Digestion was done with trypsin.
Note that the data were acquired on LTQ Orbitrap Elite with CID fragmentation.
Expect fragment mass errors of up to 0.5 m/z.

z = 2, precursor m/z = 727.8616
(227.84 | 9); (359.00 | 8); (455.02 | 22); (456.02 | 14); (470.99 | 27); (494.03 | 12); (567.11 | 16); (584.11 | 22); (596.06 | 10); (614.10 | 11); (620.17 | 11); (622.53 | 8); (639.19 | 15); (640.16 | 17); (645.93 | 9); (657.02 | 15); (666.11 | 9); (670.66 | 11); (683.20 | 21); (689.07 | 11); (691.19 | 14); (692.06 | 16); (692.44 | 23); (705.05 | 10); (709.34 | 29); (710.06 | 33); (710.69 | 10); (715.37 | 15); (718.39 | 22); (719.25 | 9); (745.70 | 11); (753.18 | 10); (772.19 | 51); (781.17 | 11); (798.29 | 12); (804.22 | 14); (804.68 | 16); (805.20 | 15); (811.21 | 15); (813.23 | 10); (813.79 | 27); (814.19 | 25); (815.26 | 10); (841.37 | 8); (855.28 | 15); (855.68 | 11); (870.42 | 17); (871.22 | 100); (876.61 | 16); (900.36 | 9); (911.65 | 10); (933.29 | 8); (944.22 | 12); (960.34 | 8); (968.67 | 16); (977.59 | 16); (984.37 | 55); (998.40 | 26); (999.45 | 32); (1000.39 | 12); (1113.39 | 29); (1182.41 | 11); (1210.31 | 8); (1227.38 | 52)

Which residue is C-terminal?
Lysine [K].

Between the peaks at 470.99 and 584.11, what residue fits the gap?
The match is leucine or isoleucine (L/I): gap 113.12, residue mass 113.08.

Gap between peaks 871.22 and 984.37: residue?
A difference of 113.15 is observed; it matches leucine or isoleucine (L/I), residue mass 113.08.

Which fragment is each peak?
y4	494.03
y5 +Y	657.02
y6 +D	772.19
y7 +V	871.22
y8 +I	984.37
y9 +E	1113.39
y10 +N	1227.38
y10^2	614.10
y11^2 +L	670.66
b2 +NL	227.84
b4 +NE	470.99
b5 +I	584.11
b6 +V	683.20
b7 +D	798.29
y5-H2O	639.19
y5-NH3	640.16
b5-NH3	567.11
b6-NH3	666.11
b7-NH3	781.17
b8-NH3	944.22
a8	933.29

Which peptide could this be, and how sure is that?
NLNEIVDYFAEK
How sure: near certain

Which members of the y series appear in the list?
y4, y5, y6, y7, y8, y9, y10 and y11.

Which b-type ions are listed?
b2, b4, b5, b6 and b7.